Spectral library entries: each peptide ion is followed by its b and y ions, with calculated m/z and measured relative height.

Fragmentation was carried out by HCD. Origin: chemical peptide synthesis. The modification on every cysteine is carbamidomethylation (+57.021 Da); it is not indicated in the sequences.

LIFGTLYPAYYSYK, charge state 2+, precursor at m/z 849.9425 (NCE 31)
{147.113, 20} [y1] {227.175, 300} [b2] {310.176, 40} [y2] {374.244, 20} [b3] {397.208, 110} [y3] {431.265, 20} [b4] {446.216, 30} [y7 2+] {527.748, 20} [y8 2+]
{532.313, 50} [b5] {560.271, 140} [y4] {645.397, 20} [b6] {723.335, 110} [y5] {794.372, 40} [y6] {891.425, 1000} [y7] {1054.488, 480} [y8] {1167.572, 140} [y9]
{1268.620, 70} [y10] {1325.641, 160} [y11] {1472.710, 130} [y12]

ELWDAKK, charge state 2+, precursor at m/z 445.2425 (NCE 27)
{147.113, 150} [y1] {243.134, 130} [b2] {275.208, 100} [y2] {324.179, 290} [y5 2+] {346.245, 310} [y3] {380.721, 110} [y6 2+] {461.272, 560} [y4] {544.240, 10} [b4]
{647.351, 1000} [y5] {743.372, 60} [b6] {760.435, 60} [y6]

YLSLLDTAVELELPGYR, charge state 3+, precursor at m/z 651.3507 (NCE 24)
{246.632, 240} [y4 2+] {277.155, 140} [b2] {303.174, 50} [y5 2+] {364.187, 30} [b3] {395.204, 50} [y3] {424.237, 60} [y7 2+] {477.271, 30} [b4] {492.257, 1000} [y4]
{605.341, 340} [y5] {734.383, 350} [y6] {847.467, 150} [y7] {877.467, 50} [b8] {976.510, 130} [y8] {1075.578, 50} [y9] {1105.578, 30} [b10] {1347.704, 50} [b12]